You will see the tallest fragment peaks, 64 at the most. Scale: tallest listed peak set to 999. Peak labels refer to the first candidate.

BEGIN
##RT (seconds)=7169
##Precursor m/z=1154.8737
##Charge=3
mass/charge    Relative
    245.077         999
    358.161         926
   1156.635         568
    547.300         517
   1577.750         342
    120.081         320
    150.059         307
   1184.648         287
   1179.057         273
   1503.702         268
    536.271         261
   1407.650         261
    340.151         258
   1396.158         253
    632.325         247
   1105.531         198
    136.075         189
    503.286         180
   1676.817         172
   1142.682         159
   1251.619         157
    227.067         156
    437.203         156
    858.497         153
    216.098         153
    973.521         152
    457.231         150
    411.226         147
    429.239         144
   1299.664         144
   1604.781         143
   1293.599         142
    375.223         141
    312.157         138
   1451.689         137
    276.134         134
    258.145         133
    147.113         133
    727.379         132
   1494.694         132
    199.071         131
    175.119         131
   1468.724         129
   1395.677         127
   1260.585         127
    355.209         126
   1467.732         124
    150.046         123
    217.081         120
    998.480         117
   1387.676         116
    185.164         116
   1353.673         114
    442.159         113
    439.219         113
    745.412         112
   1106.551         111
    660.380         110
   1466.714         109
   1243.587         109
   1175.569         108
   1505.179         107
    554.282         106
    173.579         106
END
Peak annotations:
- y1 +K, 147.11
- y3 +VE, 375.22
- y4 +Q, 503.29
- y5 +E, 632.33
- y6 +I, 745.41
- y7 +L, 858.50
- y8 +D, 973.52
- y10 +FM, 1251.62
- y12 +N(deam)T, 1467.73
- y13 +H, 1604.78
- y18^2, 1105.53
- y19^2 +F, 1179.06
- y20^2 +E, 1243.59
- y23^2 +GFT, 1396.16
- y25^2 +SQ, 1503.70
- b2 +ED, 245.08
- b3 +L, 358.16
- b4 +V, 457.23
- y2-H2O, 258.15
- y24-NH3^2, 1451.69
- y25-H2O^2, 1494.69
- b2-H2O, 227.07
- b3-H2O, 340.15
- b4-H2O, 439.22
- b24-NH3^2, 1407.65
- a2, 217.08
- a4, 429.24
- int SQ, 216.10
- Imm-F, 120.08
- y12 13C, 1468.72
Top hit: EDLVSQGFTEFTIEDFHN(deam)TFMDLIEQVEK
Estimated probability: 55%

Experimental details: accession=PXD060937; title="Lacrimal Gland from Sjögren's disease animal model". Sample origin: Mus musculus. The sample: material: lacrimal gland; strain: NOR/LtJ (NOD-derived); health: Sjögren's disease model (dry eye); time: 38 weeks of age; extract: urea lysate, S-Trap tryptic digest. Cleaved with trypsin. Instrument: Orbitrap Fusion ETD; fragmentation: HCD.